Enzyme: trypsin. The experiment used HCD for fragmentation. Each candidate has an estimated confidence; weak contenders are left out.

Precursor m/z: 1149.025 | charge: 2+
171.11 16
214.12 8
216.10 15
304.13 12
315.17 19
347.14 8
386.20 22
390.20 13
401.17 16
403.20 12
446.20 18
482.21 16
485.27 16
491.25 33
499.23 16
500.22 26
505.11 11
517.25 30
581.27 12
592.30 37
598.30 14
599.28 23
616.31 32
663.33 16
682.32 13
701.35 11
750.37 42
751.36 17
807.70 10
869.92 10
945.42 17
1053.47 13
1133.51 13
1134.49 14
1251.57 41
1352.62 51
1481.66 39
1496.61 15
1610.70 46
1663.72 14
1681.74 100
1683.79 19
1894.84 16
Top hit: VAMTNVAEETTPSTDSATTNEK
Confidence: 0.98
Explained intensity: 82%
Bond coverage: 14 of 21
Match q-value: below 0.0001
Order not shown by the fragments: V1-A2, M3-T4, T11-P12, S13-D15, N20-K22
What each peak is: y16+ = 1681.74 | y13+ = 1352.62 | y15+ = 1610.70 | y7+ = 750.37 | y12+ = 1251.57 | y14+ = 1481.66 | y5+ = 592.30 | y4+ = 491.25 | b6+ = 616.31 | b5+ = 517.25 | b5-NH3+ = 500.22 | b6-NH3+ = 599.28 | internal TNVA = 386.20 | internal TNV = 315.17 | internal MTNV = 446.20 | b9+ = 945.42 | b5-H2O+ = 499.23 | y6+ = 663.33 | b2+ = 171.11 | internal PSTD = 401.17 | y18+ = 1894.84 | internal TN = 216.10 | b6-H2O+ = 598.30 | y16-H2O+ = 1663.72 | y11-NH3+ = 1133.51 | y10+ = 1053.47 | y3+ = 390.20 | internal AMT = 304.13 | b4+ = 403.20 | internal NV = 214.12